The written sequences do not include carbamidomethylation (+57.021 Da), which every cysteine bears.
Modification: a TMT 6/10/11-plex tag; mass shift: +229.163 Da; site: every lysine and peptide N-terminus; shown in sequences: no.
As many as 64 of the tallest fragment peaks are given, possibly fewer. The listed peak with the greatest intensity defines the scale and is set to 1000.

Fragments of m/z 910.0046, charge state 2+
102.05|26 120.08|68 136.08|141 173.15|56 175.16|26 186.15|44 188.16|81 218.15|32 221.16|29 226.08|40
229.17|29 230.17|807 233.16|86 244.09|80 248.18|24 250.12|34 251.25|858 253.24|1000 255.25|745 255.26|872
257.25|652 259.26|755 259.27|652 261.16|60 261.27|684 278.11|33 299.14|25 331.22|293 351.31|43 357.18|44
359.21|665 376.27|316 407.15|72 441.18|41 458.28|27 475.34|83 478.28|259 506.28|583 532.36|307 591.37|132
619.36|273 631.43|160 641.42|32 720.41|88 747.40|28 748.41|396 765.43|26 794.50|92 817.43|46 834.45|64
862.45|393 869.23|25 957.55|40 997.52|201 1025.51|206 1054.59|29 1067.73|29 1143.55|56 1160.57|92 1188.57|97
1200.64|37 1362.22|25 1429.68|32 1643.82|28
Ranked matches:
1) EFIENYYVGVK (confident)
Bond coverage: 10 of 10 | Source protein: NADH dehydrogenase [ubiquinone] 1 alpha subcomplex subunit 2 (MGAL_10B011234, A0A8B6D4K7) | Protein positions: 32-42 | Order taken from the database: none
Explained peaks: 376.27 [y1] | 475.34 [y2] | 532.36 [y3] | 631.43 [y4] | 794.50 [y5] | 957.55 [y6] | 1200.64 [y8] | 359.21 [b1] | 506.28 [b2] | 619.36 [b3] | 748.41 [b4] | 862.45 [b5] | 1025.51 [b6] | 1188.57 [b7] | 331.22 [a1] | 478.28 [a2] | 591.37 [a3] | 720.41 [a4] | 834.45 [a5] | 997.52 [a6] | 1160.57 [a7] | 357.18 [internal IEN] | 407.15 [internal ENY] | 441.18 [internal NYY] | 102.05 [imm E] | 120.08 [imm F] | 136.08 [imm Y] | 230.17 [intact tag]

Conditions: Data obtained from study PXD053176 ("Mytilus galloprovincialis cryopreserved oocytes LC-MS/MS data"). Organism: Mytilus galloprovincialis. Experimental condition: material: oocytes; multiplexed conditions: seawater control, DMSO 1.5 M, ethylene glycol 1.5 M, each cryoprotectant with flash freezing or monitored slow freezing; fraction: 5. Digestion protease: trypsin. Acquisition was done on LTQ Orbitrap Elite.